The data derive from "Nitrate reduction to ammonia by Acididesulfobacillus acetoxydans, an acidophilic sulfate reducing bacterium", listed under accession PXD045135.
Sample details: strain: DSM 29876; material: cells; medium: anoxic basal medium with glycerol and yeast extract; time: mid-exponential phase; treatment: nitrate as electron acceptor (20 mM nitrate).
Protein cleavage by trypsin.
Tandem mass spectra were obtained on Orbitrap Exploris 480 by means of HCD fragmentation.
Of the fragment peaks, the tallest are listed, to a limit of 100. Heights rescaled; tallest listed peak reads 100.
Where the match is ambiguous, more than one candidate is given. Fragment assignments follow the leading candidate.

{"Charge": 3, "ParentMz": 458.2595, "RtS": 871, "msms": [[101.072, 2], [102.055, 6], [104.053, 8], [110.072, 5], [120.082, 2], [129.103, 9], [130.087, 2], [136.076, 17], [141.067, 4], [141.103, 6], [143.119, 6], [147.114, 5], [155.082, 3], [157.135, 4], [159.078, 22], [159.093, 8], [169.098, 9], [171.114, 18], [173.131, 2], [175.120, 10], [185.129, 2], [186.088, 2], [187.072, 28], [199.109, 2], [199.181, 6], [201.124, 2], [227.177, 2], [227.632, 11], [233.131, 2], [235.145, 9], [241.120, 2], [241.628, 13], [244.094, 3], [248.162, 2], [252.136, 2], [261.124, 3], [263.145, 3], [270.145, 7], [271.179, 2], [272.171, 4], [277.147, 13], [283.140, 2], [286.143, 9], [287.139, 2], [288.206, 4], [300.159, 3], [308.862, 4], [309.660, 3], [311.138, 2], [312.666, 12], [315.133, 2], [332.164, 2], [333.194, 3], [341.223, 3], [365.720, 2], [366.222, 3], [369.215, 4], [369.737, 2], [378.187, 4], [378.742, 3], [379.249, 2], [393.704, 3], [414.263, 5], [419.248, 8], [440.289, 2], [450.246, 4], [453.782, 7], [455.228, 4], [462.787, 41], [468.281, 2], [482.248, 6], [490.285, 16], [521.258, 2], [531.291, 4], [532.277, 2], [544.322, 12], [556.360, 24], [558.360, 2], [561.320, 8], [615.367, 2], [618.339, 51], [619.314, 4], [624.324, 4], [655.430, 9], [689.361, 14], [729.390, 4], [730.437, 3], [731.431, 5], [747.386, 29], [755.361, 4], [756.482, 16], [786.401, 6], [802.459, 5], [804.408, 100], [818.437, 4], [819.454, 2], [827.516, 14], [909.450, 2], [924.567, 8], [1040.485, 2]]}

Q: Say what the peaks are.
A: imm. Y 136.076, a2 159.078, y1 175.120, b2 187.072, internal-PAT-H2O 252.136, internal-PAT 270.145, y2 272.171, b3 286.143, internal-YPA 332.164, internal-PATV 369.215, y7-H2O++ 369.737, y7++ 378.742, y8++ 414.263, y9-H2O++ 453.782, y9++ 462.787, internal-PATVV 468.281, y10++ 544.322, y5 556.360, y6 655.430, y7 756.482, y8 827.516, y9 924.567

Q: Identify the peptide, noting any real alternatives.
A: DAVYPATVVGKPR
Confidence: 99%
Likely co-fragmented peptide: IGEGAAMIR/2 at m/z 459.25, with b2 171.114, y2 288.206, b3 300.159, y3 419.248, y4 490.285, y5 561.320, y7 747.386, y8 804.408